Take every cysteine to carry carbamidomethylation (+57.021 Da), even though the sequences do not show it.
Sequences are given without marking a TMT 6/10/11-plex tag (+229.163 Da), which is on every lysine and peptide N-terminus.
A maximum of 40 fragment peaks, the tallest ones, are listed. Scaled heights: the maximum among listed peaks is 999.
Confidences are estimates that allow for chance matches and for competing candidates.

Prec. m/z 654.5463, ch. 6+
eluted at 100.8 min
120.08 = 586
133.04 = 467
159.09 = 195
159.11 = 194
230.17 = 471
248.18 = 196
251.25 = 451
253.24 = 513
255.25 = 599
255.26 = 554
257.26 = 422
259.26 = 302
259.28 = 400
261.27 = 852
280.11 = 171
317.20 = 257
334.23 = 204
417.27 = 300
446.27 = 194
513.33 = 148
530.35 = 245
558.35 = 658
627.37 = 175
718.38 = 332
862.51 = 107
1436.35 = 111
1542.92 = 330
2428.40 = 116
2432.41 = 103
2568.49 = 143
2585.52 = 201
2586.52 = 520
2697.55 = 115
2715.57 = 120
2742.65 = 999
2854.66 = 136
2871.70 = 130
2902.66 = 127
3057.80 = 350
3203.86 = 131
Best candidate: SQICFSVEPVKECKPGCKEIKPR, high, 90%
Modified residues: only the fixed ones
Chemical formula: C159[13C]20H298N39[15N]5O46S3
Theoretical neutral mass: 3921.2017 Da
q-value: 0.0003
Protein's organism: Mytilus galloprovincialis
Precursor neutral mass: 3921.234 Da
Order not shown by the fragments: Q2-I3, S6-V7, P9-K14, P15-R23
Marked peaks:
120.08 = 586 (immonium F)
133.04 = 467 (immonium C(cam))
159.09 = 195 (unknown)
159.11 = 194 (unknown)
230.17 = 471 (cleaved tag)
248.18 = 196 (unknown)
251.25 = 451 (unknown)
253.24 = 513 (unknown)
255.25 = 599 (unknown)
255.26 = 554 (unknown)
257.26 = 422 (unknown)
259.26 = 302 (unknown)
259.28 = 400 (unknown)
261.27 = 852 (unknown)
280.11 = 171 (unknown)
317.20 = 257 (b1)
334.23 = 204 (unknown)
417.27 = 300 (a2)
446.27 = 194 (unknown)
513.33 = 148 (unknown)
530.35 = 245 (a3)
558.35 = 658 (b3)
627.37 = 175 (unknown)
718.38 = 332 (b4)
862.51 = 107 (unknown)
1436.35 = 111 (y16^2)
1542.92 = 330 (y9)
2428.40 = 116 (unknown)
2432.41 = 103 (unknown)
2568.49 = 143 (unknown)
2585.52 = 201 (unknown)
2586.52 = 520 (unknown)
2697.55 = 115 (unknown)
2715.57 = 120 (unknown)
2742.65 = 999 (y15)
2854.66 = 136 (y16-17)
2871.70 = 130 (y16)
2902.66 = 127 (unknown)
3057.80 = 350 (y18)
3203.86 = 131 (unknown)

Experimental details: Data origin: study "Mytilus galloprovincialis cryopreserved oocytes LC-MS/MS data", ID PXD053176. Sample species: Mytilus galloprovincialis. Experimental condition: material: oocytes; multiplexed conditions: seawater control, DMSO 1.5 M, ethylene glycol 1.5 M, each cryoprotectant with flash freezing or monitored slow freezing; fraction: 8. The peptides result from digestion with trypsin. The data come from LTQ Orbitrap Elite.